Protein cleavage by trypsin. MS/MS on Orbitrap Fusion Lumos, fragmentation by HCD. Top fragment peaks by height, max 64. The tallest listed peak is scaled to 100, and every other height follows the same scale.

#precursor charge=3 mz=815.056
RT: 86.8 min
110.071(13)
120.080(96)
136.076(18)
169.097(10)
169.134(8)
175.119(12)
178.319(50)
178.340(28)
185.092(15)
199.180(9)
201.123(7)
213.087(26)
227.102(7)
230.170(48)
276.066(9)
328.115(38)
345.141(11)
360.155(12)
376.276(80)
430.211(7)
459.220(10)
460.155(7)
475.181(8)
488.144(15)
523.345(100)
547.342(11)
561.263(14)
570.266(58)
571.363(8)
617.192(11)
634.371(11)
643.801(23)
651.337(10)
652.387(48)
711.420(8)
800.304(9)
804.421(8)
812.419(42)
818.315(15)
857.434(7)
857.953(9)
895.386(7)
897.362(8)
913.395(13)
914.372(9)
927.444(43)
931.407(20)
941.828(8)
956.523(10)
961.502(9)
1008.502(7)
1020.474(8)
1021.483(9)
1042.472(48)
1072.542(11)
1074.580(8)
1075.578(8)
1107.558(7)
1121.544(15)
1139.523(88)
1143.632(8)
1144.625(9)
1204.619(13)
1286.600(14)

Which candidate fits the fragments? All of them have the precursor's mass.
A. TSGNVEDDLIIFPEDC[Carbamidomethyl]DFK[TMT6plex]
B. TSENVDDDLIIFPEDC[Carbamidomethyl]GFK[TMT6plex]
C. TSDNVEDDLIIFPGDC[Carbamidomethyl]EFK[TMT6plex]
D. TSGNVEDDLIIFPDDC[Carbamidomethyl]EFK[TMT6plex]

D = TSGNVEDDLIIFPDDC[Carbamidomethyl]EFK[TMT6plex]. Matched b and y ions per candidate: 11 for A, 2 for B, 5 for C and 14 for D.

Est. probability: 0.99
Fragment ions: 376.276 [y1], 523.345 [y2], 652.387 [y3], 812.419 [y4], 927.444 [y5], 1042.472 [y6], 1139.523 [y7], 570.266 [y7²⁺], 1286.600 [y8], 643.801 [y8²⁺], 360.155 [b4], 459.220 [b5], 818.315 [b8], 931.407 [b9], 634.371 [y3-H2O], 561.263 [y7-H2O²⁺], 804.421 [y11-H2O²⁺], 800.304 [b8-H2O], 913.395 [b9-H2O], 914.372 [b9-NH3], 185.092 [int PD-CO], 213.087 [int PD], 276.066 [int DC[Carbamidomethyl]], 328.115 [int PDD], 475.181 [int FPDD], 488.144 [int PDDC[Carbamidomethyl]], 617.192 [int PDDC[Carbamidomethyl]E], 120.080 [immonium F], 230.170 [tag ion]